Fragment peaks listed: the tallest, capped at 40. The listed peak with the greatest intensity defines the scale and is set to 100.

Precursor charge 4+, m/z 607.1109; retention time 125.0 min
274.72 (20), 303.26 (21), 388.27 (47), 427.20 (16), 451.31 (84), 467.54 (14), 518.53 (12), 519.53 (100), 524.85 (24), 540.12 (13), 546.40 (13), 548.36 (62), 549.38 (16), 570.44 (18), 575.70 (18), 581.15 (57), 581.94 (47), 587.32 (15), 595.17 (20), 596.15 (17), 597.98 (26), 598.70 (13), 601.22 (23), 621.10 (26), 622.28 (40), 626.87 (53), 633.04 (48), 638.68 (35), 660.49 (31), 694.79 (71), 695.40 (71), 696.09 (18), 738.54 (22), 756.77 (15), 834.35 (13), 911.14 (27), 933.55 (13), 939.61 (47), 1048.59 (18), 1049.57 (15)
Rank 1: (tmtpro)-VSMPDVDLNLK(tmtpro)GPK(tmtpro) 0.99
PTMs: a TMTpro tag on the N-terminus, a TMTpro tag on K11 and a TMTpro tag on K14
Molecular formula: C90[13C]21H188N20[15N]6O30S
Precursor error: -3.6 ppm
Backbone bonds with an ion: 10 of 13
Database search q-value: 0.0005
Protein match: Neuroblast differentiation-associated protein AHNAK (AHNAK, Q09666)
Position in protein: 1781-1794
Organism: Homo sapiens
Residues whose order the peaks leave open: V1-M3, P4-D5
Fragment matches: 451.31 -> y1, 548.36 -> y2, 274.72 -> y2^2, 303.26 -> y3^2, 519.53 -> y4^2, 633.04 -> y6^2, 622.28 -> b3, 834.35 -> b5, 933.55 -> b6, 1048.59 -> b7, 524.85 -> b7^2, 581.15 -> b8^2, 638.68 -> b9^2, 694.79 -> b10^2, 911.14 -> b11^2, 939.61 -> b12^2, 587.32 -> y3-H2O, 549.38 -> y2 iso1, 1049.57 -> b7 iso1

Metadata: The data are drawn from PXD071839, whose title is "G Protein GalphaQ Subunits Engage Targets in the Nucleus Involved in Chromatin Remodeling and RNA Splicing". The sample under study is from Homo sapiens. Digestion of the proteins employed trypsin. Instrument = Orbitrap Fusion; fragmentation = CID. Expect fragment mass errors of up to 0.5 m/z.